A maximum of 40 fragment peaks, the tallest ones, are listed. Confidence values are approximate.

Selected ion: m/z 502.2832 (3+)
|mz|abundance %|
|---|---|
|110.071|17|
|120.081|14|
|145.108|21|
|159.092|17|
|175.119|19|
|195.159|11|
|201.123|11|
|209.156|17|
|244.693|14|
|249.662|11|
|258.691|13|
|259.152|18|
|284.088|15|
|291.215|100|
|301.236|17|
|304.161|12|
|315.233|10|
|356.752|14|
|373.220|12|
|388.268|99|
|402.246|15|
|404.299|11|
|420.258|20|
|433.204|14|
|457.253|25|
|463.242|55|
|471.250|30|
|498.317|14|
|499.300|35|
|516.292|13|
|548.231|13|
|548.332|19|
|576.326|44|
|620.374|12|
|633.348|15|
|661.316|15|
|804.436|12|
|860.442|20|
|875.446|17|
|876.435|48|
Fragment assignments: 291.215 = y(1) +K(itraq4); 388.268 = y(2) +P; 259.152 = b(1) +(itraq4)-N; 463.242 = b(3) +FG; 576.326 = b(4) +I; 633.348 = b(5) +G; 876.435 = b(7) +QD; 498.317 = y(3)-H2O; 499.300 = y(3)-NH3; 548.332 = a(4); 120.081 = immonium F; 145.108 = intact tag
Hits:
1. (itraq4)-NFGIGQDIQPK(itraq4) | firm
Calculated monoisotopic mass: 1503.8289 Da
Error: -0.8 ppm
Bond coverage: 7 of 10
Protein match: Large ribosomal subunit protein eL8 (Rpl7a, P12970)
Observed mass: 1503.828 Da
Residues whose order the peaks leave open: F2-G3, Q6-D7, I8-Q9

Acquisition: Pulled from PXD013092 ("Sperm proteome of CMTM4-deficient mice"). Taxonomy: Mus musculus. Sample conditions: material: sperm; itraq mix: Cmtm4 knockout and wild type. The proteins underwent trypsin digestion. MS used: Q Exactive.